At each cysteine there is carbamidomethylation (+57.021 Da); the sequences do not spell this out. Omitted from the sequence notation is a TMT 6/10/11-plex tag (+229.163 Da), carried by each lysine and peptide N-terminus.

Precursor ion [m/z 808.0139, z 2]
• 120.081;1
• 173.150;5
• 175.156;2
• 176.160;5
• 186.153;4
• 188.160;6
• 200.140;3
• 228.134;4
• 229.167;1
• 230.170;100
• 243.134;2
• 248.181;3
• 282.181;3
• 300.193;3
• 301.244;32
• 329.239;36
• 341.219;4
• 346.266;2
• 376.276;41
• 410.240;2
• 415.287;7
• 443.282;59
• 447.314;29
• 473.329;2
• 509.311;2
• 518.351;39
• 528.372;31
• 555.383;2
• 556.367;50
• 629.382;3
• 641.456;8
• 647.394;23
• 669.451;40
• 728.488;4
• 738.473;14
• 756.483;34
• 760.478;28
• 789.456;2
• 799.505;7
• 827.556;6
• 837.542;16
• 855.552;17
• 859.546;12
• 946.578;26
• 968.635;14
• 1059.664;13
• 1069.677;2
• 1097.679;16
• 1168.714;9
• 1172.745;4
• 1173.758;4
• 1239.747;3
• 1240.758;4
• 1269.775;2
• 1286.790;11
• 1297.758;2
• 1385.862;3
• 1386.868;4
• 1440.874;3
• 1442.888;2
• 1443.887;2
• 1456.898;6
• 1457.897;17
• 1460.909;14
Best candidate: VNLLSVLEAAK
Reliability: 0.99
Formula: C68[13C]8H133N15[15N]2O20; Calculated mass: 1614.0122 Da; Precursor error: +0.7 ppm; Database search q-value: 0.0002; Protein match: Peroxiredoxin-like 2A (PRXL2A, Q9BRX8); Observed mass: 1614.013 Da; Order not fixed by the main ion series: none
Ion assignments: 200.140 internal NL-CO; 228.134 internal NL; 230.170 whole tag; 243.134 internal LE; 282.181 internal LSV-H2O; 300.193 internal LSV; 301.244 a1; 329.239 b1; 341.219 internal NLL; 376.276 y1; 415.287 a2; 443.282 b2; 447.314 y2; 518.351 y3; 528.372 a3; 556.367 b3; 629.382 y4-H2O; 641.456 a4; 647.394 y4; 669.451 b4; 728.488 a5; 738.473 b5-H2O; 756.483 b5; 760.478 y5; 799.505 p-NH3 2+; 827.556 a6; 837.542 b6-H2O; 855.552 b6; 859.546 y6; 946.578 y7; 968.635 b7; 1059.664 y8; 1069.677 a8; 1097.679 b8; 1168.714 b9; 1172.745 y9; 1173.758 y9 M+1; 1239.747 b10; 1240.758 b10 M+1; 1269.775 y10-NH3; 1286.790 y10

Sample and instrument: Source organism: Homo sapiens. Recorded for this sample: material: lung tissue; clinical group: never-smoker lung adenocarcinoma without EGFR or ALK alteration; extract: tryptic peptides, high-pH reversed-phase fraction, global proteome; fraction: 3. enzyme=trypsin. The measurements used Q Exactive as the mass spectrometer and HCD for fragmentation.